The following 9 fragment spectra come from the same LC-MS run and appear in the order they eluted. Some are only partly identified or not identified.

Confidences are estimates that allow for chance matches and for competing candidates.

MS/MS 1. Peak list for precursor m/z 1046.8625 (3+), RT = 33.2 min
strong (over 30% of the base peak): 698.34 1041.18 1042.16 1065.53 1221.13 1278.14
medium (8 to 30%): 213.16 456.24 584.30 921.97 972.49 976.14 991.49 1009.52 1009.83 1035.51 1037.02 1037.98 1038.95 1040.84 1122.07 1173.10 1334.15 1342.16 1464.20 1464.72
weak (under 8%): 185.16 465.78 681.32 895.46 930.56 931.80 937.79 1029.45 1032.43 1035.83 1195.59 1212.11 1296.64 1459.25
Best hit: LVDQQNPTLGETPENSNLEEPLNPKPHK (probable, 90%)
Modifications: none | Molecular formula: C135H216N38O48 | Monoisotopic mass: 3137.5629 Da | Measured neutral mass: 3137.566 Da
Fragment annotation: {"y22++": 1221.13, "precursor-NH3+++": 1041.18, "y19++": 1065.53, "y23++": 1278.14, "b6": 698.34, "y16++": 921.97, "b5": 584.30, "y26+++": 976.14, "b9": 1009.52, "y24++": 1342.16, "y17++": 972.49, "b4": 456.24, "y18++": 1037.02, "y20++": 1122.07, "b2": 213.16, "b6-NH3": 681.32, "y8": 930.56, "b12": 1296.64, "a2": 185.16, "b11": 1195.59, "y8++": 465.78, "y22-H2O++": 1212.11}

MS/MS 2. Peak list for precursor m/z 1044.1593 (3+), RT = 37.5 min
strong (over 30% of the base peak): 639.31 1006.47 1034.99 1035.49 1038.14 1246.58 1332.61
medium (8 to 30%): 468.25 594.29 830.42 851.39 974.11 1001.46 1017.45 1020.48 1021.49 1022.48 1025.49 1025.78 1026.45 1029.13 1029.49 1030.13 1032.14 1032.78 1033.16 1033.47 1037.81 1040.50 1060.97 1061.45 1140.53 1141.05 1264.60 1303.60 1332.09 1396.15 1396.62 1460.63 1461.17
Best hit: LPEQGNPDTLC[+57.0215]MDYNRTDLTTAAPSPPR (probable, 90%)
Modifications: carbamidomethylation on C11 | Molecular formula: C131H208N38O47S2 | Monoisotopic mass: 3129.4495 Da | Measured neutral mass: 3129.456 Da
Fragment annotation: {"precursor-H2O+++": 1038.14, "y22++": 1246.58, "b6": 639.31, "y24++": 1332.09, "y20++": 1140.53, "y18++": 1033.47, "y15++": 830.42, "y23++": 1303.60, "y25++": 1396.15, "y26+++": 974.11, "b4": 468.25, "b18++": 1060.97, "b8": 851.39}

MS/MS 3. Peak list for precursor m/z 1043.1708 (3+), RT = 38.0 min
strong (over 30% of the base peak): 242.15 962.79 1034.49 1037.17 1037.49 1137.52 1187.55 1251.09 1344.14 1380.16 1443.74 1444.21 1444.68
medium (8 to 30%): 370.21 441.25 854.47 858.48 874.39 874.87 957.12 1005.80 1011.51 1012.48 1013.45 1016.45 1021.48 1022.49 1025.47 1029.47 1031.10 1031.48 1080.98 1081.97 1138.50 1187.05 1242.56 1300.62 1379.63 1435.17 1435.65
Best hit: LQQASVQVLENAVC[+57.0215]EQPYRNASGHTGDR (probable, 90%)
Modifications: carbamidomethylation on C14 | Molecular formula: C129H207N43O46S | Monoisotopic mass: 3126.4901 Da | Measured neutral mass: 3126.491 Da
Fragment annotation: {"precursor-NH3+++": 1037.49, "y22++": 1251.09, "precursor-H2O+++": 1037.17, "b2": 242.15, "y21++ 13C": 1187.55, "y20++": 1137.52, "y24++": 1344.14, "y26+++": 962.79, "b3": 370.21, "y23++": 1300.62, "y25++": 1379.63, "y21++": 1187.05, "y19++": 1080.98, "b8": 854.47, "y18++": 1016.45, "y15++": 874.39, "y26-NH3++": 1435.17, "b4": 441.25, "y22-NH3++": 1242.56}

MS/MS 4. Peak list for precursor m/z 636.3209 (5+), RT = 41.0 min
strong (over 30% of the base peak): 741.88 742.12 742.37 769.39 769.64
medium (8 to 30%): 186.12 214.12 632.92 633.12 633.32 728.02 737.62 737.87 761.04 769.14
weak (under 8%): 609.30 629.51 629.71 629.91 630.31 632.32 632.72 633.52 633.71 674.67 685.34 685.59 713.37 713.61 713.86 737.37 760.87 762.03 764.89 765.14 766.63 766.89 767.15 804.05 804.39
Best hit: NVNLKQAEVC[+57.0215]GIHTGPLEDSLFLNHSER (possible, 60%); else none of these (possible, 40%)
Measured neutral mass: 3176.568 Da
Fragment annotation: {"a2": 186.12, "y19+++": 728.02, "precursor-NH3^5 13C": 633.12, "b2": 214.12, "precursor-NH3^5": 632.92, "y20+++": 761.04, "precursor-NH3^5 13C2": 633.32, "precursor-NH3^5 13C3": 633.52, "y21+++ 13C": 804.39, "y6-H2O": 737.37, "y21+++": 804.05, "y10++": 609.30, "y18+++": 674.67, "precursor-H2O^5": 632.72}

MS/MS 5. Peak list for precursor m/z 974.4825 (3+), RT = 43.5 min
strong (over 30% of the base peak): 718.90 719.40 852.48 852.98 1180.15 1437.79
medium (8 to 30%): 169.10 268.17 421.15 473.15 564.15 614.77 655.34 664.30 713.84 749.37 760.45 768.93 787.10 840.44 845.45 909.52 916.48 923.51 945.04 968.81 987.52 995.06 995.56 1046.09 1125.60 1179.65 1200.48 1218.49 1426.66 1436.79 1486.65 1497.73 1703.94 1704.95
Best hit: ADGC[+57.0215]C[+57.0215]PGNTTAIPAVPTITTYPVKGGFR (probable, 90%)
Modifications: carbamidomethylation on C4 and carbamidomethylation on C5 | Molecular formula: C127H201N35O40S2 | Monoisotopic mass: 2920.4211 Da | Measured neutral mass: 2920.426 Da
Fragment annotation: {"y16++ 13C": 852.98, "y13++ 13C": 719.40, "y13++": 718.90, "y16++": 852.48, "y13 13C": 1437.79, "y13": 1436.79, "y23++": 1179.65, "b5": 564.15, "b12": 1218.49, "precursor-NH3+++": 968.81, "y7": 760.45, "y19++ 13C": 995.56, "y16 13C": 1704.95, "internal PAV": 268.17, "y10": 1125.60, "y8": 923.51, "b12-H2O": 1200.48, "y19++": 995.06, "y16": 1703.94}

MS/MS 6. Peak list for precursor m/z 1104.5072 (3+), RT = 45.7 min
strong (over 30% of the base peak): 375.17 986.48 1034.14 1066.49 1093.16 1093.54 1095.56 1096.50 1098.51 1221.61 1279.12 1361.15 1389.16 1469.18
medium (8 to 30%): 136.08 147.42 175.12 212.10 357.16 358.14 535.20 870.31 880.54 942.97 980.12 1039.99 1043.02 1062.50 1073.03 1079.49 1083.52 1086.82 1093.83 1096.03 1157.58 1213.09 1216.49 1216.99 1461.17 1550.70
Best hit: NPYC[+57.0215]GYDQQTLSSQERMEEDSLLAALHR (probable, 90%)
Modifications: carbamidomethylation on C4 | Molecular formula: C138H215N41O50S2 | Monoisotopic mass: 3310.4983 Da | Measured neutral mass: 3310.500 Da
Fragment annotation: {"y24++": 1389.16, "y27+++": 1066.49, "precursor-H2O+++": 1098.51, "y25++": 1469.18, "b3": 375.17, "y17++": 986.48, "y26+++": 1034.14, "y19++": 1093.54, "y22++": 1279.12, "y21++": 1221.61, "y20++": 1157.58, "y16++": 942.97, "y18++": 1043.02, "y26++": 1550.70, "b4": 535.20, "b20++ 13C": 1216.99, "b2": 212.10, "y21-NH3++": 1213.09, "b3-H2O": 357.16, "y8": 880.54, "immonium Y": 136.08, "y1": 175.12, "b7": 870.31, "b3-NH3": 358.14, "b20++": 1216.49}

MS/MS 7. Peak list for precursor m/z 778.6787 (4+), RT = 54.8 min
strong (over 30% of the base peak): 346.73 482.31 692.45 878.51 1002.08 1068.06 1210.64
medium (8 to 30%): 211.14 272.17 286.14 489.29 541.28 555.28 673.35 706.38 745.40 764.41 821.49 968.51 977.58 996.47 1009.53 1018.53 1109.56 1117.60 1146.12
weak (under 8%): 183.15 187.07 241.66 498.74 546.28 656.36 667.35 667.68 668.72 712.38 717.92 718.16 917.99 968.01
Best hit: GFTRGSWGFLPFNRPITTVVGEPLPIPR (probable, 90%)
Modifications: none | Molecular formula: C147H223N39O36 | Monoisotopic mass: 3110.6818 Da | Measured neutral mass: 3110.686 Da
Fragment annotation: {"y6": 692.45, "b19++": 1068.06, "y8": 878.51, "y6++": 346.73, "b22++": 1210.64, "y4": 482.31, "y18++": 1002.08, "b10++": 555.28, "b18++": 1018.53, "b20++": 1117.60, "y9": 977.58, "b18-H2O++": 1009.53, "b10": 1109.56, "b9": 996.47, "y7": 821.49, "b21+++": 764.41, "y2": 272.17, "b20+++": 745.40, "y9++": 489.29, "internal VGE": 286.14, "internal LP": 211.14, "b17++ 13C": 968.51, "internal LP-CO": 183.15, "y4++": 241.66, "b19+++": 712.38, "internal GE": 187.07, "b17++": 968.01, "b9++": 498.74, "b10-H2O++": 546.28}

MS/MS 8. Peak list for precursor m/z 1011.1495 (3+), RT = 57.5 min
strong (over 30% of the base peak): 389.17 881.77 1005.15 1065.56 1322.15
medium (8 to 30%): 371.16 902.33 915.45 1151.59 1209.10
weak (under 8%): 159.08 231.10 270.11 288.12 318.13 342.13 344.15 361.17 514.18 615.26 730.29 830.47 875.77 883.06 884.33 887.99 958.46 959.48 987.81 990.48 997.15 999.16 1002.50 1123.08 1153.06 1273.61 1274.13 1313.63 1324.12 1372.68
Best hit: ASETPEDGDPEEDTATALQRLVELTTSR (probable, 90%)
Modifications: none | Molecular formula: C124H203N35O53 | Monoisotopic mass: 3030.4265 Da | Measured neutral mass: 3030.427 Da
Fragment annotation: {"y24++": 1322.15, "precursor-H2O+++": 1005.15, "y19++": 1065.56, "b4": 389.17, "y25+++": 915.45, "y21++": 1151.59, "y22++": 1209.10, "b9": 902.33, "b4-H2O": 371.16, "y26+++": 958.46, "b3": 288.12, "y25++": 1372.68, "b7": 730.29, "b3-H2O": 270.11, "b2": 159.08, "y20++": 1123.08, "internal ET": 231.10, "y23++": 1273.61, "internal PEDGD": 514.18, "y15++": 830.47, "b6": 615.26, "a4": 361.17, "internal PED": 342.13, "internal SET": 318.13, "y24-NH3++": 1313.63, "y16++": 887.99, "b9-H2O": 884.33}

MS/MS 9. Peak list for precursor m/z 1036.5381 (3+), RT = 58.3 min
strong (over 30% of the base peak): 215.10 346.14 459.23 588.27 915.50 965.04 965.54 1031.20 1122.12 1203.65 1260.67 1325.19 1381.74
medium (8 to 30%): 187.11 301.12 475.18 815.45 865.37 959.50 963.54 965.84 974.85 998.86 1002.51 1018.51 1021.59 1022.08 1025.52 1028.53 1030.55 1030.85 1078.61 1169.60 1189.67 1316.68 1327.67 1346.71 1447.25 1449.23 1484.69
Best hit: DVMLENYSNLVSLGLLGPKPDTFSQLEK (probable, 90%)
Modifications: none | Molecular formula: C139H223N33O45S | Monoisotopic mass: 3106.5897 Da | Measured neutral mass: 3106.592 Da
Fragment annotation: {"y21++": 1122.12, "y24++": 1325.19, "y23++": 1260.67, "b3": 346.14, "y18++ 13C": 965.54, "y22++": 1203.65, "b2": 215.10, "y25++": 1381.74, "y18++": 965.04, "y17++": 915.50, "b5": 588.27, "b4": 459.23, "y24-NH3++": 1316.68, "y20++": 1078.61, "precursor-NH3+++": 1030.85, "y19++ 13C": 1022.08, "b7": 865.37, "a2": 187.11, "precursor-H2O+++": 1030.55, "y15++": 815.45, "y19++": 1021.59, "y26++": 1447.25}

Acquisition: Conditions of this sample: run type: standard. The peptide ions were fragmented by HCD. The sample consists of synthetic peptides.